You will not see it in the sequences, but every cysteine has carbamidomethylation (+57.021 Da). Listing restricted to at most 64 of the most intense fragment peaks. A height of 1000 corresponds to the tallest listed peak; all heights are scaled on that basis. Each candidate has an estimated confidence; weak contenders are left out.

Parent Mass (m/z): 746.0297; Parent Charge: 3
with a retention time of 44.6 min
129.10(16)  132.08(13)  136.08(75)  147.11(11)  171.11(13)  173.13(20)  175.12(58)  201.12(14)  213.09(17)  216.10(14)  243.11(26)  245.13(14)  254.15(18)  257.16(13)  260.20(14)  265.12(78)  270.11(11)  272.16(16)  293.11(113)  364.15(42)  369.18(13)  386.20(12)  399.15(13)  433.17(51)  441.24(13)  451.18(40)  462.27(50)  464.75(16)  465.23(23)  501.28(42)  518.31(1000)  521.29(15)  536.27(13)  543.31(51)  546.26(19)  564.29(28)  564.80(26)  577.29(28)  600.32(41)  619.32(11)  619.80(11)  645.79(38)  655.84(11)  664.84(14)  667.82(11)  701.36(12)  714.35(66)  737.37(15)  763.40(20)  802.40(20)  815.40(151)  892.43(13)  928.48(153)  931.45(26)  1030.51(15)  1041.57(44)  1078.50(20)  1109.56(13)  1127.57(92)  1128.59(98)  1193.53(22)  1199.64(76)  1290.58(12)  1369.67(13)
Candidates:
1) LGTNMYSVNQPVETHVSGSSK picked at isotope +1	90%
Chemical formula: C94H151N27O34S; Calculated mass: 2234.0637 Da; Source protein: Protein OSCP1 (OSCP1, Q8WVF1); Order taken from the database: L1-G2, M5-V8, N9-Q10, S17-S20
Annotation:
  147.11 y1
  465.23 y5
  564.29 y6
  701.36 y7
  802.40 y8
  931.45 y9
  1030.51 y10
  1127.57 y11
  1369.67 y13
  171.11 b2
  272.16 b3
  386.20 b4
  129.10 y1-H2O
  1109.56 y11-H2O
  619.32 y12-H2O^2+
  619.80 y12-NH3^2+
  254.15 b3-H2O
  369.18 b4-NH3
  136.08 immonium Y

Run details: Sample origin: Homo sapiens. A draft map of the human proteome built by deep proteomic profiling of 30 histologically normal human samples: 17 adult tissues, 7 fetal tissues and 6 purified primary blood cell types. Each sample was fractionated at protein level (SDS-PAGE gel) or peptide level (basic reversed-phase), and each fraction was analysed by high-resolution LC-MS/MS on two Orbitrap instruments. Conditions of this sample: clinical group: histologically normal; time: adult; material: ovary; extract: SDS-PAGE gel protein fractionation; method: gel fractionation, LTQ Orbitrap Elite; fraction: 17. Protease: trypsin. Fragmentation by HCD.